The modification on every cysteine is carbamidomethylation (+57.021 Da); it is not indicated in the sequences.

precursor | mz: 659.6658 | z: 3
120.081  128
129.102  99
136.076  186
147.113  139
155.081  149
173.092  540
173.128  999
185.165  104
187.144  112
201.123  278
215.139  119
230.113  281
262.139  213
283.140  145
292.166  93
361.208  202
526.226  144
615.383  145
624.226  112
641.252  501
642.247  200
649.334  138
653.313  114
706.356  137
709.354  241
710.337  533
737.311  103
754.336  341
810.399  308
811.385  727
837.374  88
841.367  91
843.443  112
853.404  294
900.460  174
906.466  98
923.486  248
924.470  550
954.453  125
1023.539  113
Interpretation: SLPGQNEDLVLTGYQ(+0.98)VDK
Assignment confidence: 99%
Chemical formula: C86H137N21O32
Theoretical neutral mass: 1975.9739 Da
Error: +0.9 ppm
Backbone bonds with an ion: 10 of 17
Peak assignments:
- 173.13: a2
- 811.39: y7
- 924.47: y8
- 710.34: y6
- 641.25: internal PGQNED
- 201.12: b2
- 262.14: y2
- 361.21: y3
- 136.08: imm Y
- 155.08: internal PG
- 283.14: internal PGQ
- 526.23: internal PGQNE
- 147.11: y1
- 954.45: b9
- 215.14: internal LT
- 653.31: y5
- 1023.54: y9
- 187.14: internal LT-CO
- 129.10: y1-H2O
- 906.47: y8-H2O
- 841.37: b8

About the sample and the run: The sample analysed here came from Homo sapiens. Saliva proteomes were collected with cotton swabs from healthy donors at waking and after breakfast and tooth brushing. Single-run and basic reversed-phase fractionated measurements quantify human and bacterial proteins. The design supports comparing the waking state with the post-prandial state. Recorded for this sample: material: saliva; clinical group: healthy; fraction: 5. Protease for the digest: trypsin. Fragmentation technique: HCD.